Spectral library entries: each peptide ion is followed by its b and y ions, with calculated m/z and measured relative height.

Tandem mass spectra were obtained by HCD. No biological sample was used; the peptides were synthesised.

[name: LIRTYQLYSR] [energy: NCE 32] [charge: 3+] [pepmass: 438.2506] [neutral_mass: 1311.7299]
                Mass    RelativeIntensity                  ion
            175.1190                   27                   y1
            213.1108                    3               y3(2+)
            227.1754                    5                   b2
            262.1510                   31                   y2
            269.6528                    2               y4(2+)
            324.1974                    2               b5(2+)
            383.2765                    8                   b3
            388.2267                    3               b6(2+)
            425.2143                  100                   y3
            484.3242                   12                   b4
            538.2984                   87                   y4
            543.7881                   58               y8(2+)
            569.8164                    1               b9(2+)
            600.3302                   60               y9(2+)
            647.3875                   34                   b5
            666.3569                   14                   y5
            775.4461                   39                   b6
            829.4203                    2                   y6
            888.5302                    4                   b7
            930.4680                    4                   y7
$$$$

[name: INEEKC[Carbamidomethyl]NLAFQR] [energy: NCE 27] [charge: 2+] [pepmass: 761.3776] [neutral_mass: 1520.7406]
                Mass    RelativeIntensity                  ion
            175.1190                   25                   y1
            228.1343                   28                   b2
            303.1775                   16                   y2
            357.1768                   20                   b3
            450.2459                   25                   y3
            486.2195                   19                   b4
            518.7715                   20               y8(2+)
            521.2831                   42                   y4
            583.2928                   19               y9(2+)
            634.3671                    6                   y5
            647.8141                   38              y10(2+)
            704.8355                   75              y11(2+)
            748.4100                   35                   y6
            774.3451                    7                   b6
            908.4407                  100                   y7
           1036.5356                   37                   y8
           1165.5782                   26                   y9
           1294.6208                    8                  y10
$$$$

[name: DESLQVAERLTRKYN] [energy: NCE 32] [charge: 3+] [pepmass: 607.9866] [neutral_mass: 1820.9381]
                Mass    RelativeIntensity                  ion
            133.0608                    3                   y1
            245.0768                   33                   b2
            332.1089                   13                   b3
            445.1929                    1                   b4
            475.7802                    3               y7(2+)
            540.3015                    2               y8(2+)
            575.8200                   17               y9(2+)
            625.3542                   28              y10(2+)
            681.3679                   12                   y5
            689.3835                   52              y11(2+)
            745.9255                   30              y12(2+)
            789.4415                  100              y13(2+)
            794.4519                    1                   y6
            845.4496                    2              b14(2+)
            853.9628                    2              y14(2+)
$$$$

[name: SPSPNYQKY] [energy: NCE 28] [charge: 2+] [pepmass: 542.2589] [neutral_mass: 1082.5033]
                Mass    RelativeIntensity                  ion
            182.0812                   18                   y1
            185.0921                   68                   b2
            272.1241                   34                   b3
            310.1761                   29                   y2
            406.7005                   30               y6(2+)
            438.2347                    9                   y3
            450.2165                   43               y7(2+)
            451.7220                    4               b8(2+)
            483.2198                    5                   b5
            498.7429                   61               y8(2+)
            601.2980                   12                   y4
            646.2831                   12                   b6
            715.3409                   12                   y5
            774.3417                   25                   b7
            812.3937                  100                   y6
            899.4258                   68                   y7
            902.4366                    9                   b8
            996.4785                    4                   y8
$$$$

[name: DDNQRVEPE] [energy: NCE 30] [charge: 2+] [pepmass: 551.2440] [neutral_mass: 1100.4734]
                Mass    RelativeIntensity                  ion
            148.0604                    4                   y1
            231.0612                    4                   b2
            245.1132                  100                   y2
            629.2638                    5                   b5
            728.3322                    8                   b6
            757.3839                    2                   y6
            857.3748                   74                   b7
            871.4268                    4                   y7
$$$$

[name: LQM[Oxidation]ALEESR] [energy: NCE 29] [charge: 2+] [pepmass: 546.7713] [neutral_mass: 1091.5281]
                Mass    RelativeIntensity                  ion
            175.1190                    4                   y1
            242.1499                   63                   b2
            262.1510                   21                   y2
            389.1853                   11                   b3
            391.1936                   16                   y3
            426.2000                    9               y7(2+)
            460.2224                    7                   b4
            490.2293                   18               y8(2+)
            520.2361                   37                   y4
            573.3065                    2                   b5
            633.3203                   30                   y5
            702.3491                    1                   b6
            704.3574                   57                   y6
            851.3928                  100                   y7
            979.4513                    3                   y8
$$$$

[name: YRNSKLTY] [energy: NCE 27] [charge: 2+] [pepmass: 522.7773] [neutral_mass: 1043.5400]
                Mass    RelativeIntensity                  ion
            182.0812                   17                   y1
            283.1288                   64                   y2
            381.7165                   27               b6(2+)
            432.2403                  100               b7(2+)
            441.2456                   29               y7(2+)
            649.3416                   56                   b5
            762.4257                   85                   b6
            863.4734                   11                   b7
            881.4839                    9                   y7
$$$$

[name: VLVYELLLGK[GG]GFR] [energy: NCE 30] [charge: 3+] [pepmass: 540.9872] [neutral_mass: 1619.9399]
                Mass    RelativeIntensity                  ion
            175.1190                    7                   y1
            213.1598                   67                   b2
            311.1770                    4               y4(2+)
            312.2282                    6                   b3
            322.1874                    4                   y2
            339.6877                    6               y5(2+)
            379.2088                   23                   y3
            396.2298                    9               y6(2+)
            452.7718                    4               y7(2+)
            509.3138                    6               y8(2+)
            573.8351                    7               y9(2+)
            604.3341                    5                   b5
            621.3467                   13                   y4
            655.3668                   24              y10(2+)
            678.3682                  100                   y5
            704.9010                   18              y11(2+)
            717.4182                    8                   b6
            761.4431                    5              y12(2+)
            791.4523                   72                   y6
            830.5022                    3                   b7
            904.5363                   38                   y7
           1017.6204                   22                   y8
           1146.6630                   15                   y9
           1309.7263                    4                  y10
$$$$

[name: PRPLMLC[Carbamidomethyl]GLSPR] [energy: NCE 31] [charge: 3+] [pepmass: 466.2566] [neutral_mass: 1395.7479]
                Mass    RelativeIntensity                  ion
            175.1190                    8                   y1
            232.6526                    3               b4(2+)
            254.1611                   15                   b2
            272.1717                   12                   y2
            298.1729                   10               b5(2+)
            345.1736                   13               y6(2+)
            354.7149                    7               b6(2+)
            359.2037                   31                   y3
            401.7156                    1               y7(2+)
            434.7302                    3               b7(2+)
            463.2410                    3               b8(2+)
            464.2980                   37                   b4
            472.2878                   18                   y4
            529.3093                  100                   y5
            572.3043                    1              y10(2+)
            595.3384                   89                   b5
            689.3399                   73                   y6
            708.4225                   39                   b6
            802.4240                   13                   y7
            925.4747                    8                   b8
            933.4645                    2                   y8
$$$$

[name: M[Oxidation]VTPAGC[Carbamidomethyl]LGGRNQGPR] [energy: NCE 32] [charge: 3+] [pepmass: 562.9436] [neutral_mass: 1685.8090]
                Mass    RelativeIntensity                  ion
            247.1111                   15                   b2
            348.1588                    7                   b3
            586.2911                    7              y11(2+)
            621.8096                    8              y12(2+)
            670.3360                  100              y13(2+)
            720.8599                   54              y14(2+)
            770.3940                    6              y15(2+)
$$$$

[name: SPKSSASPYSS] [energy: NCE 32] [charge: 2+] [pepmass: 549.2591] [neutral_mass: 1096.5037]
                Mass    RelativeIntensity                  ion
            106.0499                   10                   y1
            185.0921                    7                   b2
            193.0819                   47                   y2
            313.1870                    4                   b3
            323.1638                    6               b7(2+)
            356.1452                    3                   y3
            371.6901                   33               b8(2+)
            400.2191                    5                   b4
            453.1980                   16                   y4
            487.2511                    4                   b5
            496.7378                    4              b10(2+)
            558.2882                   19                   b6
            645.3203                  100                   b7
            742.3730                    3                   b8
            905.4363                   34                   b9
            992.4683                    2                  b10
$$$$

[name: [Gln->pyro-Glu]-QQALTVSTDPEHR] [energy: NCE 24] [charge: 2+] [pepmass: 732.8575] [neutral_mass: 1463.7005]
                Mass    RelativeIntensity                  ion
            175.1190                    9                   y1
            240.0979                    7                   b2
            311.1350                   63                   b3
            312.1779                   11                   y2
            421.1936                    2               y7(2+)
            424.2191                   29                   b4
            441.2205                    1                   y3
            470.7278                    5               y8(2+)
            521.2516                   25               y9(2+)
            525.2667                   49                   b5
            538.2732                   71                   y4
            577.7936                   16              y10(2+)
            613.3122                   11              y11(2+)
            624.3351                   10                   b6
            653.3002                   15                   y5
            711.3672                    8                   b7
            754.3478                   22                   y6
            841.3799                  100                   y7
            940.4483                   42                   y8
           1041.4960                   42                   y9
           1154.5801                    3                  y10
           1290.5961                    3                  b12
$$$$

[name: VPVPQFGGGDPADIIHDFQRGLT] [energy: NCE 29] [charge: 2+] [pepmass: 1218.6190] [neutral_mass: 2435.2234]
                Mass    RelativeIntensity                  ion
            197.1284                    8                   b2
            296.1969                    4                   b3
            446.2722                    2                   y4
            521.3082                    4                   b5
            668.3766                    4                   b6
            721.3992                   10                   y6
            725.3981                    2                   b7
            741.8886                    2              y13(2+)
            836.4261                    8                   y7
            884.9343                    1              y17(2+)
            954.4680                   24                  b10
            958.4685                    4              y18(2+)
            973.4850                   11                   y8
           1022.4978                    1              y19(2+)
           1071.0242                  100              y20(2+)
           1074.0371                    3              b20(2+)
           1086.5691                    6                   y9
           1120.5583                    8              y21(2+)
           1122.5579                    2                  b12
           1159.0898                   10              b22(2+)
           1169.0847                    9              y22(2+)
           1199.6531                   10                  y10
           1237.5848                    5                  b13
           1314.6801                    2                  y11
           1350.6688                    2                  b14
           1463.7529                    3                  b15
           1482.7699                   34                  y13
           1600.8118                    2                  b16
           1654.8184                    2                  y15
           1711.8398                    2                  y16
           1715.8387                    2                  b17
           1768.8613                    6                  y17
           1915.9297                    2                  y18
$$$$

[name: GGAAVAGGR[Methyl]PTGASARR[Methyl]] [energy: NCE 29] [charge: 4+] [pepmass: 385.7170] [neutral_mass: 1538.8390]
                Mass    RelativeIntensity                  ion
            115.0502                    6                   b2
            186.0873                   23                   b3
            189.1346                   12                   y1
            257.1244                   11                   b4
            356.1928                    3                   b5
            371.8794                   25              y11(3+)
            395.5584                  100              y12(3+)
            415.2356                   13               y8(2+)
            428.5812                   65              y13(3+)
            452.2603                   28              y14(3+)
            475.9393                    4              y15(3+)
            557.3154                   19              y11(2+)
            592.8340                   39              y12(2+)
            642.3682                    3              y13(2+)
$$$$